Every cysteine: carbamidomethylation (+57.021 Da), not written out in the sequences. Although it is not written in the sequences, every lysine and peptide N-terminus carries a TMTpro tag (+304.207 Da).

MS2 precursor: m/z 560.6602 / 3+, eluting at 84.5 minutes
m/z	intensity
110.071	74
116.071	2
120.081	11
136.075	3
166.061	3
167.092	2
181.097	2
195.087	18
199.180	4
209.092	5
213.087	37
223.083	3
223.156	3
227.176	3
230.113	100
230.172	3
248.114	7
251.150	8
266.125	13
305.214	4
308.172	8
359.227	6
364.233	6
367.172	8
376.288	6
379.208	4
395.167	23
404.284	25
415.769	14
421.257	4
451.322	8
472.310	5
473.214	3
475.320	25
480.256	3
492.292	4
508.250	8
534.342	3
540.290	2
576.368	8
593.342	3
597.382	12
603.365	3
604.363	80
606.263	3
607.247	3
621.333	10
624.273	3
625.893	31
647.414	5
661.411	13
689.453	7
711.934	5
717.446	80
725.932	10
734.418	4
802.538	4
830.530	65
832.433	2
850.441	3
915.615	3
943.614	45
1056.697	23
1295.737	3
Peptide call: VAELLLLHGAEPN (99%)
PTMs: only the fixed ones | Formula: C70[13C]7H127N17[15N]2O22 | Monoisotopic mass: 1678.9579 Da | Precursor error: +0.5 ppm | Cleavages seen: 11 of 12 | Cleavage: one end was not made by the enzyme
Fragment ions:
* 230.113 = y2
* 624.273 = y6
* 850.441 = y8
* 404.284 = b1
* 475.320 = b2
* 604.363 = b3
* 717.446 = b4
* 830.530 = b5
* 943.614 = b6
* 1056.697 = b7
* 597.382 = b8^2+
* 625.893 = b9^2+
* 661.411 = b10^2+
* 725.932 = b11^2+
* 213.087 = y2-NH3
* 606.263 = y6-H2O
* 607.247 = y6-NH3
* 832.433 = y8-H2O
* 376.288 = a1
* 576.368 = a3
* 689.453 = a4
* 802.538 = a5
* 915.615 = a6
* 167.092 = internal HG-CO
* 195.087 = internal HG
* 199.180 = internal LL-CO
* 223.156 = internal LH-CO
* 227.176 = internal LL
* 251.150 = internal LH
* 266.125 = internal HGA
* 308.172 = internal LHG
* 364.233 = internal LLH
* 379.208 = internal LHGA
* 395.167 = internal HGAE
* 421.257 = internal LLHG
* 110.071 = imm. H
* 305.214 = tag ion

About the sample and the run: Sample origin: Homo sapiens. Sample details: material: cells. The digestion used trypsin. Which fragmentation method? HCD.